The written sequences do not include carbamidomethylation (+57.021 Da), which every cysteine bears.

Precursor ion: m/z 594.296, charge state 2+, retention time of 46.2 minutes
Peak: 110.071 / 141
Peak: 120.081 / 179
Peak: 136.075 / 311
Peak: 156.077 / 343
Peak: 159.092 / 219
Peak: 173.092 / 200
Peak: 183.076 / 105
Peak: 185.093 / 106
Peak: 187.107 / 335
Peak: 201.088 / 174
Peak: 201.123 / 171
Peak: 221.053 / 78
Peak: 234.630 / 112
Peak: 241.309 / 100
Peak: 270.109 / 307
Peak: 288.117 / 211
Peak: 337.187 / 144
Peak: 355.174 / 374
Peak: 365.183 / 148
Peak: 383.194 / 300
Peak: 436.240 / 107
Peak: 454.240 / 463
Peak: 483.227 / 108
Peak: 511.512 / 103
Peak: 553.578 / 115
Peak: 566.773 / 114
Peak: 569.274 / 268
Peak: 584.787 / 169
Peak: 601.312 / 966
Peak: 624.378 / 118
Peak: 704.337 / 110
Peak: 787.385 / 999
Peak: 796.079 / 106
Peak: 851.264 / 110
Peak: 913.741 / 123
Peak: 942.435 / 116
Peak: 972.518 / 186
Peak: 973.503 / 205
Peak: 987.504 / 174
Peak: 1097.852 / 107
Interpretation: EASLWFVAQH
Conf.: secure, 99%
PTMs: none
Share of listed intensity explained: 63%
Observed mass: 1186.577 Da
Annotation:
110.071,immonium H
120.081,immonium F
156.077,y1
159.092,immonium W
173.092,a2
183.076,b2-H2O
201.088,b2
201.123,internal SL
270.109,b3-H2O
288.117,b3
355.174,y3
383.194,b4-H2O
454.240,y4
569.274,b5-H2O
601.312,y5
787.385,y6
987.504,y8

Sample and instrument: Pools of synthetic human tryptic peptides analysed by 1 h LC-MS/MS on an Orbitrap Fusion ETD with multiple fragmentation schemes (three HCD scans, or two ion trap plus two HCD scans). The sample: run type: standard. Fragmentation technique: HCD. No biological sample was used; the peptides were synthesised.